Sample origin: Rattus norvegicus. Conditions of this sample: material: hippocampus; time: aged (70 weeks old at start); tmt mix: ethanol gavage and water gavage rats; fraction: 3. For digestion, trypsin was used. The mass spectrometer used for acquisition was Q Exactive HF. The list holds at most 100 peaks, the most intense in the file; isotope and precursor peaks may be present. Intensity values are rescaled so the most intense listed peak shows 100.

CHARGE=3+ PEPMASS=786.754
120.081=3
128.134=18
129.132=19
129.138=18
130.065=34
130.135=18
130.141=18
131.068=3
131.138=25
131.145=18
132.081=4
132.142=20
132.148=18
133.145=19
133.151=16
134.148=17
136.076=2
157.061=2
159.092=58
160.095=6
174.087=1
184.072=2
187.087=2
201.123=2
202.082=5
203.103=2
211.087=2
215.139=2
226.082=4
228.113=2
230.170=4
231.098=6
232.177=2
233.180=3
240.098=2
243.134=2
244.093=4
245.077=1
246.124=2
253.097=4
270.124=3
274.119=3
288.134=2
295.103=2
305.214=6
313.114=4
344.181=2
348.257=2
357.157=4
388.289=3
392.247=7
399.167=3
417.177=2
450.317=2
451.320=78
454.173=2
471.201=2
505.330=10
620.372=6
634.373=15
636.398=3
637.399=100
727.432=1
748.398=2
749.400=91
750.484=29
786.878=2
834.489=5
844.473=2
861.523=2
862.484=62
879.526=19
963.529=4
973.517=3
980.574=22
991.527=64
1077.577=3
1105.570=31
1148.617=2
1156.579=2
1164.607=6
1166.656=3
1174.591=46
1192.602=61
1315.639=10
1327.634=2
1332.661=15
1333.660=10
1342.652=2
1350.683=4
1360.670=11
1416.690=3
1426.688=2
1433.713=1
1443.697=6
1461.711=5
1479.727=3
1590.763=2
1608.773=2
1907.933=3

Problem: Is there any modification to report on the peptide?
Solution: Yes, it bears a TMTpro tag on the N-terminus and a TMTpro tag on K14.

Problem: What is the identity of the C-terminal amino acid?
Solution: K = lysine.

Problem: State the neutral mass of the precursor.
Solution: 2357.240 Da, calculated as (m/z − 1.00728) × 3.

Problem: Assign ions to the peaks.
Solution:
637.40  y2
749.40  b4
451.32  y1
991.53  b6
862.48  b5
1192.60  b8
159.09  immonium W
1174.59  b8-18
1105.57  b7
750.48  y3
131.14  reporter ion
980.57  y5
132.14  reporter ion
879.53  y4
129.13  reporter ion
133.15  reporter ion
132.15  reporter ion
129.14  reporter ion
128.13  reporter ion
130.14  reporter ion
130.14  reporter ion
131.15  reporter ion
134.15  reporter ion
133.15  reporter ion
634.37  b3
1360.67  b9-18
505.33  b2
392.25  b1
231.10  int TE
1164.61  a8
160.10  immonium W isotope
305.21  intact tag
620.37  y2-17
834.49  a5
202.08  int NS
1461.71  b10-18
244.09  int EN
226.08  int EN-18
963.53  a6
1479.73  b10
270.12  int WT-18
399.17  int WTE-18
1077.58  a7
1907.93  b13
274.12  int SW
973.52  b6-18
1166.66  y6
203.10  int TE-28
861.52  y4-18
184.07  int NS-18
243.13  int IE
844.47  b5-18
246.12  int SW-28
344.18  int TEL
1590.76  b11-18
1608.77  b11
215.14  int IE-28
288.13  int WT
417.18  int WTE
174.09  int NS-28
245.08  int ED

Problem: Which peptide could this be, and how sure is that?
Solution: (+304.21)-SIEDIENSWTELWK(+304.21)
Reliability: near certain, 99%
Next best: n/a